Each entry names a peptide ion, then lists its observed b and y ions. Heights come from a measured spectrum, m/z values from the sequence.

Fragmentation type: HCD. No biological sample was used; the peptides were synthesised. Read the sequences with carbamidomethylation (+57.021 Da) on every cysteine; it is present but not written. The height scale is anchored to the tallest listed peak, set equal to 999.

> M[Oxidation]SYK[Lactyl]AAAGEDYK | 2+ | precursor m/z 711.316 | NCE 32
147.11 / 502 y1
235.07 / 919 b2
310.18 / 657 y2
398.14 / 427 b3
425.20 / 99 y3
554.25 / 262 y4
594.28 / 120 y10++
598.25 / 153 b4
611.27 / 422 y5
637.80 / 50 y11++
669.29 / 49 b5
682.30 / 412 y6
753.34 / 999 y7
824.38 / 898 y8
868.39 / 79 b8
997.43 / 30 b9
1024.49 / 613 y9
1187.56 / 448 y10
1274.59 / 76 y11

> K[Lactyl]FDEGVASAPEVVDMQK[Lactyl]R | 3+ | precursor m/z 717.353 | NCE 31
175.12 / 999 y1
348.19 / 412 b2
374.68 / 10 b6++
375.24 / 87 y2
453.71 / 44 b8++
463.22 / 139 b3
587.30 / 88 y9++
592.26 / 39 b4
602.28 / 18 b11++
622.82 / 27 y10++
634.33 / 75 y4
649.28 / 46 b5
701.35 / 15 b13++
748.35 / 73 b6
749.36 / 172 y5
758.86 / 98 b14++
819.39 / 133 b7
844.42 / 752 y15++
848.43 / 134 y6
888.41 / 11 b16++
977.46 / 17 b9
1076.54 / 138 y8
1302.62 / 16 b12
1401.69 / 19 b13

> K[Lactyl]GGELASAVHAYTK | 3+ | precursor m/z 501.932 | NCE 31
147.11 / 999 y1
248.16 / 144 y2
258.14 / 199 b2
310.16 / 165 y5++
315.17 / 145 b3
359.70 / 94 y6++
395.22 / 202 y7++
411.22 / 219 y3
438.73 / 123 y8++
444.21 / 206 b4
482.26 / 207 y4
511.77 / 37 b10++
530.79 / 76 y10++
547.29 / 103 b11++
557.29 / 232 b5
595.31 / 15 y11++
619.32 / 323 y5
623.82 / 67 y12++
628.33 / 55 b6
628.82 / 33 b12++
652.34 / 62 y13++
679.34 / 28 b13++
715.36 / 37 b7
718.39 / 197 y6
786.40 / 20 b8
789.43 / 173 y7
876.46 / 287 y8
947.49 / 286 y9
1060.58 / 62 y10
1093.56 / 28 b11

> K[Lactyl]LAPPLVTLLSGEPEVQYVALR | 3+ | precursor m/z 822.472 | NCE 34
175.12 / 103 y1
241.65 / 6 b4++
288.20 / 31 y2
290.18 / 48 b5++
314.21 / 94 b2
346.72 / 24 b6++
359.24 / 86 y3
385.24 / 154 b3
396.25 / 108 b7++
446.78 / 224 b8++
458.31 / 55 y4
482.30 / 26 b4
503.32 / 20 b9++
537.80 / 101 y9++
579.35 / 51 b5
603.38 / 16 b11++
621.37 / 78 y5
692.43 / 307 b6
749.43 / 120 y6
791.50 / 187 b7
848.50 / 148 y7
892.55 / 185 b8
977.54 / 58 y8
1004.55 / 7 b18++
1005.63 / 70 b9
1041.09 / 8 y19++
1074.59 / 999 y9
1076.60 / 198 y20++
1118.72 / 22 b10
1203.64 / 88 y10
1260.66 / 319 y11
1347.69 / 376 y12
1391.81 / 16 b13
1460.77 / 114 y13
1573.86 / 19 y14
1674.91 / 13 y15

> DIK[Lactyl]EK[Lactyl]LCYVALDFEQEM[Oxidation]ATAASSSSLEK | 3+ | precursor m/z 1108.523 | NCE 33
147.11 / 307 y1
276.16 / 337 y2
389.24 / 273 y3
429.23 / 735 b3
558.28 / 437 b4
650.34 / 425 y6
737.37 / 999 y7
758.39 / 536 b5
808.40 / 984 y8
871.48 / 277 b6
879.44 / 980 y9
980.49 / 985 y10
1051.53 / 839 y11
1198.56 / 247 y12
1227.05 / 247 y22++

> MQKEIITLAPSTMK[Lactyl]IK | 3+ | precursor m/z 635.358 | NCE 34
147.11 / 351 y1
260.11 / 45 b2
260.20 / 278 y2
388.20 / 24 b3
438.75 / 434 y7++
460.31 / 125 y3
474.27 / 22 y8++
591.35 / 101 y4
692.40 / 138 y5
779.43 / 322 y6
876.49 / 999 y7
947.52 / 163 y8
1060.61 / 36 y9

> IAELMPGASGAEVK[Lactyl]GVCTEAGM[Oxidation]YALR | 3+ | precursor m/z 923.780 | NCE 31
175.12 / 999 y1
185.13 / 734 b2
288.20 / 293 y2
314.17 / 966 b3
335.17 / 55 y5++
359.24 / 234 y3
427.26 / 321 b4
522.30 / 81 y4
558.30 / 548 b5
643.80 / 143 y11++
655.35 / 61 b6
712.37 / 118 b7
726.36 / 231 y6
772.37 / 41 y13++
797.40 / 299 y7
870.44 / 130 b9
886.42 / 133 y15++
926.44 / 282 y8
927.46 / 153 b10
986.97 / 103 b19++
993.97 / 51 y18++
998.50 / 83 b11
1022.49 / 78 b20++
1027.49 / 476 y9
1029.49 / 31 y19++
1127.54 / 162 b12
1226.61 / 23 b13
1293.11 / 51 y24++
1426.72 / 150 b14

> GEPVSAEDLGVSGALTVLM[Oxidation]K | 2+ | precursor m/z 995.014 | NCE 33
147.11 / 143 y1
187.07 / 221 b2
284.12 / 593 b3
294.15 / 546 y2
383.19 / 185 b4
407.23 / 738 y3
470.22 / 229 b5
506.30 / 392 y4
541.26 / 147 b6
607.35 / 517 y5
670.30 / 105 b7
720.43 / 200 y6
791.47 / 73 y7
848.49 / 359 y8
898.42 / 141 b9
901.98 / 115 y18++
935.52 / 781 y9
955.44 / 89 b10
1034.59 / 239 y10
1054.51 / 62 b11
1091.61 / 999 y11
1204.70 / 362 y12
1319.72 / 344 y13
1448.77 / 320 y14
1519.80 / 238 y15
1606.84 / 405 y16

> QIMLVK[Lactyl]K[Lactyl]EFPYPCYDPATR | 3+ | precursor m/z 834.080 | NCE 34
175.12 / 85 y1
222.63 / 10 y4++
242.15 / 288 b2
373.19 / 102 b3
444.26 / 999 y4
486.27 / 84 b4
559.28 / 63 y5
585.34 / 80 b5
631.35 / 15 b9++
722.35 / 122 y6
785.46 / 96 b6
985.58 / 40 b7
1114.62 / 79 b8
1261.69 / 25 b9

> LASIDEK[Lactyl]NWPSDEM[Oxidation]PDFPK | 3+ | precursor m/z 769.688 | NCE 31
147.11 / 185 y1
185.13 / 131 b2
244.17 / 177 y2
272.16 / 113 b3
391.23 / 53 y3
472.24 / 19 b8++
500.27 / 38 b5
506.26 / 61 y4
541.23 / 167 y9++
589.76 / 130 y10++
603.31 / 371 y5
629.31 / 56 b6
657.32 / 96 b11++
682.79 / 19 y11++
750.35 / 10 y6
829.43 / 41 b7
879.39 / 40 y7
904.40 / 24 y14++
943.47 / 48 b8
994.42 / 37 y8
1061.97 / 29 y17++
1081.45 / 90 y9
1097.49 / 11 y18++
1178.50 / 144 y10
1226.61 / 999 b10
1364.58 / 8 y11

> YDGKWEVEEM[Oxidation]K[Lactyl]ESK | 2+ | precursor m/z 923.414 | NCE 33
147.11 / 437 y1
234.14 / 788 y2
279.10 / 385 b2
336.12 / 192 b3
363.19 / 438 y3
464.21 / 430 b4
563.30 / 642 y4
650.29 / 793 b5
710.34 / 330 y5
779.34 / 562 b6
784.37 / 247 y12++
839.38 / 408 y6
878.40 / 552 b7
968.42 / 570 y7
1007.45 / 143 b8
1067.49 / 999 y8
1136.49 / 174 b9
1196.54 / 964 y9
1382.61 / 955 y10